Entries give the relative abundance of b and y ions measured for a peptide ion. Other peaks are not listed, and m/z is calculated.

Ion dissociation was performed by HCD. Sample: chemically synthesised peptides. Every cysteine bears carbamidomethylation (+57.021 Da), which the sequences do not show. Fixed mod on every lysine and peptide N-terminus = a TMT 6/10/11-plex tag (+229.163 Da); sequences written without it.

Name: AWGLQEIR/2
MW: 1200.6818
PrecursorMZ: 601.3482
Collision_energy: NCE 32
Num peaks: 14
175.12 46 y(1)
288.20 100 y(2)
301.21 31 b(1)
417.25 2 y(3)
487.29 12 b(2)
544.31 16 b(3)
545.30 6 y(4)
657.39 28 b(4)
658.39 8 y(5)
715.41 14 y(6)
785.45 26 b(5)
901.49 25 y(7)
914.49 71 b(6)
1027.58 11 b(7)

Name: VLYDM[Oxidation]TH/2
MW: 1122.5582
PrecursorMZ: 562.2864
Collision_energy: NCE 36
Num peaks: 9
156.08 81 y(1)
257.12 14 y(2)
329.24 19 b(1)
404.16 3 y(3)
442.32 30 b(2)
605.39 20 b(3)
720.41 100 b(4)
867.45 10 b(5)
968.50 11 b(6)

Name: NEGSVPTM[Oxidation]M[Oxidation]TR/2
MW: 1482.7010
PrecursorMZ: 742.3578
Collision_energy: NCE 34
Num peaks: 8
175.12 36 y(1)
276.17 14 y(2)
344.21 43 b(1)
473.26 57 b(2)
530.28 7 b(3)
617.31 36 b(4)
716.38 100 b(5)
768.34 14 y(6)